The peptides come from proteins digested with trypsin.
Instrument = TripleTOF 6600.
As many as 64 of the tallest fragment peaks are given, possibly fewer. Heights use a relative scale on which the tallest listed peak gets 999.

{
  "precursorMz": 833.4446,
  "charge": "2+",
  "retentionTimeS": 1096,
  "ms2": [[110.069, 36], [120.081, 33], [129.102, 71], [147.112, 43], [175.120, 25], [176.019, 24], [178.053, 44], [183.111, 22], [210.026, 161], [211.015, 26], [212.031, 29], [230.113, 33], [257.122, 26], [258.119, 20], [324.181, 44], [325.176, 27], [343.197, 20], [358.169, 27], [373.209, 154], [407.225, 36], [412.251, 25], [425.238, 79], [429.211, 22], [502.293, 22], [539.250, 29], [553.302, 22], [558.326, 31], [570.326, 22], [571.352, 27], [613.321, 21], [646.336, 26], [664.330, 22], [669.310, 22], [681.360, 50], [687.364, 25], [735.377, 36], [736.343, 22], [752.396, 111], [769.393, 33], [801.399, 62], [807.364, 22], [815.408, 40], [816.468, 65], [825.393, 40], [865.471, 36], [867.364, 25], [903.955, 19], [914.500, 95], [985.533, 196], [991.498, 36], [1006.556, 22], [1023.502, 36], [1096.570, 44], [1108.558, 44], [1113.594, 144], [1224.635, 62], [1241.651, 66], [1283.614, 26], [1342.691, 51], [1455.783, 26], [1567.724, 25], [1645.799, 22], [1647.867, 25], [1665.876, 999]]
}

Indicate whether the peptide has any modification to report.
The answer is yes: cyclisation to pyroglutamate on the N-terminus.

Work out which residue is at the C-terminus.
K = lysine.

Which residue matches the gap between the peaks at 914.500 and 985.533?
Peak-to-peak difference 71.033; matches alanine (A), residue mass 71.037.

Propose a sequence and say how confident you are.
* (-17.03)-QVLTQQALNEGKPEK 99%

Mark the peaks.
- 129.102: y1-H2O
- 147.112: y1
- 183.111: a2
- 343.197: int(LTQ)
- 373.209: y3
- 407.225: b4-H2O
- 425.238: b4
- 429.211: int(TQQA)
- 553.302: b5
- 558.326: y5
- 664.330: b6-NH3
- 681.360: b6
- 687.364: y6
- 735.377: b7-NH3
- 752.396: b7
- 801.399: y7
- 865.471: b8
- 914.500: y8
- 985.533: y9
- 1096.570: y10-NH3
- 1108.558: b10
- 1113.594: y10
- 1224.635: y11-NH3
- 1241.651: y11
- 1342.691: y12
- 1455.783: y13
- 1665.876: precursor